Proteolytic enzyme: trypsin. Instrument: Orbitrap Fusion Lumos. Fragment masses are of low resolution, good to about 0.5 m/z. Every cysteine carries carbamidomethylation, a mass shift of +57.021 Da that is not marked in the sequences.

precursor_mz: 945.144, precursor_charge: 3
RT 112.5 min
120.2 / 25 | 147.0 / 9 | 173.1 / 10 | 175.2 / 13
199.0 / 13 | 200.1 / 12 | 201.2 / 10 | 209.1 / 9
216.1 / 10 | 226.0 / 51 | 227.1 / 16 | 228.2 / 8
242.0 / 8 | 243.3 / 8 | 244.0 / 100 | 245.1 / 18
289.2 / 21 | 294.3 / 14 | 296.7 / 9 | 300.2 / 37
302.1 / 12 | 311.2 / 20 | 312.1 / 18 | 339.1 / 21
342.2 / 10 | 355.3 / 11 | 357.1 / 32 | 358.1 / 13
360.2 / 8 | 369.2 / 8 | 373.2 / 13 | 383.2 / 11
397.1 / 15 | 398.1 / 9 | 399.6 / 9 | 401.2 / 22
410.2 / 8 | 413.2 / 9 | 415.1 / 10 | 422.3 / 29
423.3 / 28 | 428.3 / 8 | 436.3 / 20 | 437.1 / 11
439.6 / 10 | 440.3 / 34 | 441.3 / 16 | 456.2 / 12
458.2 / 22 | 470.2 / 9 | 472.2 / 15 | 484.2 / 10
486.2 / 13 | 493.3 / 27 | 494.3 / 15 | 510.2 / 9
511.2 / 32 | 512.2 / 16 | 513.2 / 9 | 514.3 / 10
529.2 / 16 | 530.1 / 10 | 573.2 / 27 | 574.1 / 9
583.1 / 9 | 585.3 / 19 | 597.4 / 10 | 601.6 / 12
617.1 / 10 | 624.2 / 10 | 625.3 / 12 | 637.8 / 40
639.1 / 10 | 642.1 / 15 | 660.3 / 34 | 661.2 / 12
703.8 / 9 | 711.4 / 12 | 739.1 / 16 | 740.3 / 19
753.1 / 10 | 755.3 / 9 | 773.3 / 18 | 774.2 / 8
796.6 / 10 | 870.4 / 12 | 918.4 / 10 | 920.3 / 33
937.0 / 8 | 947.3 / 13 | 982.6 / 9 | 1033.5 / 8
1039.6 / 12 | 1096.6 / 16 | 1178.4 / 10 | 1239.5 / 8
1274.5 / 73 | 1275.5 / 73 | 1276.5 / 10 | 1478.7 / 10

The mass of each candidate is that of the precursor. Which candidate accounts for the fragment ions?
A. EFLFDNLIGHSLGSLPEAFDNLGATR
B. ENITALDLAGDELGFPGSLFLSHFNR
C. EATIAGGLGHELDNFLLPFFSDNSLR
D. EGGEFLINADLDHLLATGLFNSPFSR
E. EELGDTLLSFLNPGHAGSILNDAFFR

B: ENITALDLAGDELGFPGSLFLSHFNR. The matched b and y ions number 1 for A, 25 for B, 7 for C, 7 for D and 3 for E.

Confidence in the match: 0.99
Ions assigned: Imm-F 120.2; y1 175.2; a2 216.1; b2-H2O 226.0; b2 244.0; y2 289.2; b3-H2O 339.1; b3 357.1; y3 436.3; b4 458.2; b5-H2O 511.2; b5 529.2; y4 573.2; y4 isotope 574.1; b6-H2O 624.2; b6-NH3 625.3; y11²⁺ 637.8; y5 660.3; y5 isotope 661.2; y12²⁺ 711.4; b7-NH3 or y13²⁺ 740.3; y6-H2O 755.3; y6 773.3; y6 isotope 774.2; y14²⁺ 796.6; b8 870.4; y16²⁺ 918.4; y7 920.3; y18²⁺ 982.6; y8 1033.5; y20²⁺ 1096.6; y11 1274.5; y11 isotope 1275.5; y13 1478.7